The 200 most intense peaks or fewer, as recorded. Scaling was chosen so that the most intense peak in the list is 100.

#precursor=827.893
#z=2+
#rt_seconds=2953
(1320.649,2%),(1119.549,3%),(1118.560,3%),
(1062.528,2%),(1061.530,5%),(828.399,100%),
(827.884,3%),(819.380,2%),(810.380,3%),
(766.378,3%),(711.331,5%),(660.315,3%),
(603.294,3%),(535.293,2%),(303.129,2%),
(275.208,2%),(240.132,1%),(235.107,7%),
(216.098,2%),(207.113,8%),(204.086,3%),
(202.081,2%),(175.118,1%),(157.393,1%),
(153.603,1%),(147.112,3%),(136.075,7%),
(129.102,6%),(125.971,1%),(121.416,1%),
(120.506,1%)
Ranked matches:
* YATNSGPAQTEMEKK, 99%
Mods: none
Calculated mass: 1653.7668 Da
Share of listed intensity explained: 33%
Bonds covered: 8 of 14
Protein match: Syntaxin-binding protein 1 (TRIADDRAFT_20443, B3RPC7)
Order taken from the database: Y1-A2, P7-E11, M12-E13
Fragment annotation:
129.102  y1-H2O
136.075  Imm-Y
147.112  y1
202.081  int. NS
207.113  a2
216.098  int. TN
235.107  b2
275.208  y2
303.129  int. TNS
535.293  y4
603.294  y11²⁺
660.315  y12²⁺
819.380  parent-NH3²⁺
827.884  parent²⁺
1061.530  y9
1062.528  y9 iso1
1118.560  y10

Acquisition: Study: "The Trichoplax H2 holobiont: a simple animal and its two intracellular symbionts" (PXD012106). Source organism: Trichoplax sp. H2. Recorded for this sample: material: whole animals. The protease here was trypsin. The peptide ions were fragmented by HCD; the mass spectrometer was Q Exactive.